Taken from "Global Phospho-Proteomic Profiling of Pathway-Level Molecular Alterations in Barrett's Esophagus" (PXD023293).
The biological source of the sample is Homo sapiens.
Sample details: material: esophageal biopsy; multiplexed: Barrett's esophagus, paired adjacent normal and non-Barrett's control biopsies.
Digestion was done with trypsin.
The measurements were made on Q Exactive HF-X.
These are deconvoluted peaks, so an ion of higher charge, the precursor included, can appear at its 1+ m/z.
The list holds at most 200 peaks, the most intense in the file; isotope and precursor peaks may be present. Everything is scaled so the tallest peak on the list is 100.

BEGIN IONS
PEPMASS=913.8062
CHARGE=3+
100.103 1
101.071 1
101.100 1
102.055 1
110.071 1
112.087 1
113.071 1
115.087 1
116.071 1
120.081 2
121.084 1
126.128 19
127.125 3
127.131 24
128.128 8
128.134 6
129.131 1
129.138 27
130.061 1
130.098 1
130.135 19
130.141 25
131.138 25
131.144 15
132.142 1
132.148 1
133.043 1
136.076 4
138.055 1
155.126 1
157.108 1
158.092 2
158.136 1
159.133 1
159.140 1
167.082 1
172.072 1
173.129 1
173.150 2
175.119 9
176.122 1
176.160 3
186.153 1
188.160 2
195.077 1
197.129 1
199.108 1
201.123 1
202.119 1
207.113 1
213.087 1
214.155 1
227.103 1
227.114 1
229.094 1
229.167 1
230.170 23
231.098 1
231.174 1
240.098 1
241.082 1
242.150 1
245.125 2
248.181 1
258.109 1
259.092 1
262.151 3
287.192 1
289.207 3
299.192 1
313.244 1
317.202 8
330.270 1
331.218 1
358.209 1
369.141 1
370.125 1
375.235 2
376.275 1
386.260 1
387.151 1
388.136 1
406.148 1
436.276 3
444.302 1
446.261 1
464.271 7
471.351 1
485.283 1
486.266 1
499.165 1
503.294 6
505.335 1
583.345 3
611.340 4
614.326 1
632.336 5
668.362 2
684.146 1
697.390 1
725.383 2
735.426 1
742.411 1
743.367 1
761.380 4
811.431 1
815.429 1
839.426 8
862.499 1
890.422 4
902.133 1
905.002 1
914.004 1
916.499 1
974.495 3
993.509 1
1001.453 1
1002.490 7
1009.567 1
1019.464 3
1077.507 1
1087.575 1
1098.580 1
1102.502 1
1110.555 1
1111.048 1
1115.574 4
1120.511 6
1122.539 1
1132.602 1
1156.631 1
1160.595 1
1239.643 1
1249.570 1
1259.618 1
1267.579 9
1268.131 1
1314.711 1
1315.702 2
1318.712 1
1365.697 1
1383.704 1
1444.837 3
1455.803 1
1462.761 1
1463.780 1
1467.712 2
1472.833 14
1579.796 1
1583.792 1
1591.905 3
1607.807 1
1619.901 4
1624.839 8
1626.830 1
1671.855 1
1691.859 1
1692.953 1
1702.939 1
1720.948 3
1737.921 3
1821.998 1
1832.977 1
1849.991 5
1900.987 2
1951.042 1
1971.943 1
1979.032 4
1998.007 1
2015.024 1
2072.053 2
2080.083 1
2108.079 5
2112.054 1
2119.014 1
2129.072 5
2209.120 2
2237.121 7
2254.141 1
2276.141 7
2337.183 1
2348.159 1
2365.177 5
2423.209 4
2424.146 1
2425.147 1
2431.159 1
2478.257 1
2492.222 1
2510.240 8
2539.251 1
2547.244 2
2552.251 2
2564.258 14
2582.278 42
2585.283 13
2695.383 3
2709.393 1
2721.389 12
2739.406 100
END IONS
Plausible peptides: {"[TMT6plex]-SFFGGNYIK[TMT6plex]FTEEEEQLSR": "very high, 99%"}
Modifications: a TMT 6/10/11-plex tag on the N-terminus and a TMT 6/10/11-plex tag on K9; Calculated mass: 2738.3957 Da; Error: +0.4 ppm; Share of listed intensity explained: 79%; Bonds covered: 18 of 18; Organism: Homo sapiens; Measured neutral mass: 2738.397 Da; Order not shown by the fragments: none
Fragment matches: Imm-Q at 101.071; Imm-E at 102.055; Imm-R-NH3 at 112.087; Imm-F at 120.081; Imm-F 13C at 121.084; reporter at 126.128; reporter at 127.125; reporter at 127.131; reporter at 128.128; reporter at 128.134; reporter at 129.131; reporter at 129.138; reporter at 130.135; reporter at 130.141; reporter at 131.138; reporter at 131.144; reporter 13C at 132.142; reporter 13C at 132.148; Imm-Y at 136.076; y1-H2O at 157.108; y1-NH3 at 158.092; internal GN at 172.072; internal LS-CO at 173.129; y1 at 175.119; y1 13C at 176.122; internal LS at 201.123; internal TE-H2O at 213.087; internal QL-CO at 214.155; internal GGN at 229.094; cleaved tag at 230.170; internal TE at 231.098; cleaved tag 13C at 231.174; internal EQ-H2O at 240.098; internal EE-H2O at 241.082; internal QL at 242.150; y2-NH3 at 245.125; internal EQ at 258.109; internal EE at 259.092; y2 at 262.151; a1 at 289.207; b1 at 317.202; y3-NH3 at 358.209; internal EEQ-H2O at 369.141; internal EEE-H2O at 370.125; y3 at 375.235; internal EEQ at 387.151; internal EEE at 388.136; a2 at 436.276; b2-H2O at 446.261; b2 at 464.271; internal IK[TMT6plex] at 471.351; y4-H2O at 485.283; y4-NH3 at 486.266; y4 at 503.294; internal K[TMT6plex]F at 505.335; a3 at 583.345; b3 at 611.340; y5-H2O at 614.326; y5 at 632.336; b4 at 668.362; a5 at 697.390; b5 at 725.383; internal K[TMT6plex]FTE at 735.426; y6-H2O at 743.367; y6 at 761.380; a6 at 811.431; b6 at 839.426; y7 at 890.422; b12-H2O++ at 916.499; a7 at 974.495; y8-H2O at 1001.453; b7 at 1002.490; y8 at 1019.464; a8 at 1087.575; y9-H2O at 1102.502; b15-NH3++ at 1110.555; b15-NH3++ 13C at 1111.048; b8 at 1115.574; y9 at 1120.511; b17++ at 1239.643; y10-H2O at 1249.570; y10 at 1267.579; a9 at 1444.837; b9-NH3 at 1455.803; b9 at 1472.833; a10 at 1591.905; y11-NH3 at 1607.807; b10 at 1619.901; y11 at 1624.839; a11 at 1692.953; b11-H2O at 1702.939; b11 at 1720.948; y12 at 1737.921; a12 at 1821.998; b12-NH3 at 1832.977; b12 at 1849.991; y13 at 1900.987; a13 at 1951.042; b13 at 1979.032; y14-NH3 at 1998.007; y14 at 2015.024; y15 at 2072.053; a14 at 2080.083; b14 at 2108.079; y16-NH3 at 2112.054; y16 at 2129.072; a15 at 2209.120; b15 at 2237.121; y17 at 2276.141; a16 at 2337.183; b16-NH3 at 2348.159; b16 at 2365.177; y18 at 2423.209; b17 at 2478.257; p at 2739.406